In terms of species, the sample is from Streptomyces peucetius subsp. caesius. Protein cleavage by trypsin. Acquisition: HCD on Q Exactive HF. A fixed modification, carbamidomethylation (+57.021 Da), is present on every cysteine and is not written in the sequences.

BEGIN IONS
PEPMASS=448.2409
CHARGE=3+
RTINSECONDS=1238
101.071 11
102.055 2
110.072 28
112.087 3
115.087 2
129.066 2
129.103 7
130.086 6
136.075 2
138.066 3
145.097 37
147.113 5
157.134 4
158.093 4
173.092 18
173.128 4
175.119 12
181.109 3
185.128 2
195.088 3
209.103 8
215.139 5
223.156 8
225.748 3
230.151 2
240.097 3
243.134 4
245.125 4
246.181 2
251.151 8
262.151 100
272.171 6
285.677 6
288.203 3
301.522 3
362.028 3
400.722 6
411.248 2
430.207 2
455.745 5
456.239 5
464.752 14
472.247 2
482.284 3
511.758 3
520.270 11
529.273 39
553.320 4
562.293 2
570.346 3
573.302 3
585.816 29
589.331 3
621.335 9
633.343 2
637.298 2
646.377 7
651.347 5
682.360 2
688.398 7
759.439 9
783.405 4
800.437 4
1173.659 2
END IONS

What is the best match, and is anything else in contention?
#1 TAIEQTEAARPR: firm

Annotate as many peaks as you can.
| m/z | ion |
|---|---|
| 101.071 | Imm-Q |
| 102.055 | Imm-E |
| 112.087 | Imm-R-NH3 |
| 145.097 | a2 |
| 157.134 | AI-CO internal |
| 158.093 | y1-NH3 |
| 173.092 | b2 |
| 175.119 | y1 |
| 185.128 | AI internal |
| 215.139 | IE-CO internal |
| 243.134 | IE internal |
| 272.171 | y2 |
| 285.677 | y5^2 |
| 400.722 | y7^2 |
| 411.248 | y3-NH3 |
| 455.745 | y8-H2O^2 |
| 456.239 | y8-NH3^2 |
| 464.752 | y8^2 |
| 482.284 | y4-NH3 |
| 520.270 | y9-H2O^2 |
| 529.273 | y9^2 |
| 553.320 | y5-NH3 |
| 570.346 | y5 |
| 585.816 | y10^2 |
| 621.335 | y11^2 |
| 682.360 | y6-NH3 |
| 783.405 | y7-NH3 |
| 800.437 | y7 |

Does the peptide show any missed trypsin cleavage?
None present.

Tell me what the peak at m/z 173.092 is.
That peak, m/z 173.092, is b2: the first 2 residues (TA), charge 1+.

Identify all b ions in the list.
b2.

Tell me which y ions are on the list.
y1, y2, y5, y7, y8, y9, y10 and y11.